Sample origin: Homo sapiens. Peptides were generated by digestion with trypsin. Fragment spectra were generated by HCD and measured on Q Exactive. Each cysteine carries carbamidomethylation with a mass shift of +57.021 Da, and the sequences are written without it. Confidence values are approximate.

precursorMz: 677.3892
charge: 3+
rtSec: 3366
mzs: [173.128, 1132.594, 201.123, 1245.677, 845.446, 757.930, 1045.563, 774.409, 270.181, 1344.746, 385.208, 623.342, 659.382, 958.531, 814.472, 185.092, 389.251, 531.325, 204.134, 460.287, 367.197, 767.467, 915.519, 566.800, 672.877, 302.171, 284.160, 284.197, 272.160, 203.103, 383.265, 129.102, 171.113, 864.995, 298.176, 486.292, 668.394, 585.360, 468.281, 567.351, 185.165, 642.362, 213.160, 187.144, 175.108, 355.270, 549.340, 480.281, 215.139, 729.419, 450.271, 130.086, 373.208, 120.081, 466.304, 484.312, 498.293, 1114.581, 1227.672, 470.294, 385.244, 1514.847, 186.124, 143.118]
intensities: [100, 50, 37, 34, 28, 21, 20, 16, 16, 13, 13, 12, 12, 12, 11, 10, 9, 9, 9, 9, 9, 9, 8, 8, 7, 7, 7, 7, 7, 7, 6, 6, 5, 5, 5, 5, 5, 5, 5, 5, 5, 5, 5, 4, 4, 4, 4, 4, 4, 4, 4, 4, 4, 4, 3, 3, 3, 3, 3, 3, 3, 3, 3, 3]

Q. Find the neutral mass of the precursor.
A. By the relation M = (m/z − 1.00728) × 3, M is 2029.146 Da.

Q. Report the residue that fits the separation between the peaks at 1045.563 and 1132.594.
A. Gap: 87.031 | Match: serine (S) | Residue mass: 87.032

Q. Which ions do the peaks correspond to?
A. y2 at 204.134 | y4 at 389.251 | y5 at 460.287 | y6 at 531.325 | y7 at 659.382 | y8 at 774.409 | y9 at 845.446 | y10 at 958.531 | y11 at 1045.563 | y12 at 1132.594 | y12 2+ at 566.800 | y13 at 1245.677 | y13 2+ at 623.342 | y14 at 1344.746 | y14 2+ at 672.877 | y15 2+ at 729.419 | y16 at 1514.847 | y16 2+ at 757.930 | y17 2+ at 814.472 | y18 2+ at 864.995 | y19 2+ at 915.519 | b2 at 201.123 | b3 at 302.171 | y1-H2O at 129.102 | y1-NH3 at 130.086 | y2-H2O at 186.124 | y7-NH3 at 642.362 | y12-H2O at 1114.581 | y13-H2O at 1227.672 | b3-H2O at 284.160 | b4-H2O at 385.208 | b5-H2O at 498.293 | b7-H2O at 668.394 | b8-H2O at 767.467 | a2 at 173.128 | internal LG-CO at 143.118 | internal LG at 171.113 | internal TT-CO at 175.108 | internal TT-H2O at 185.092 | internal LV-CO at 185.165 | internal LT-CO at 187.144 | internal TT at 203.103 | internal LV at 213.160 | internal LT at 215.139 | internal GLV at 270.181 | internal TLG at 272.160 | internal LGL at 284.197 | internal TTLG at 373.208 | internal LGLV at 383.265 | internal TLGL at 385.244

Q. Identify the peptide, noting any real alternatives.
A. {"SLTTLGLVISSLADQAAGKGK": 0.99}

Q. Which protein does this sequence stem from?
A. Kinesin-like protein KIF13A (KIF13A, Q9H1H9), residues 278 to 298.

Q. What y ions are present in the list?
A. y2, y4, y5, y6, y7, y8, y9, y10, y11, y12, y13, y14, y15, y16, y17, y18 and y19.

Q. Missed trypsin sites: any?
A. Missed after K19; count 1.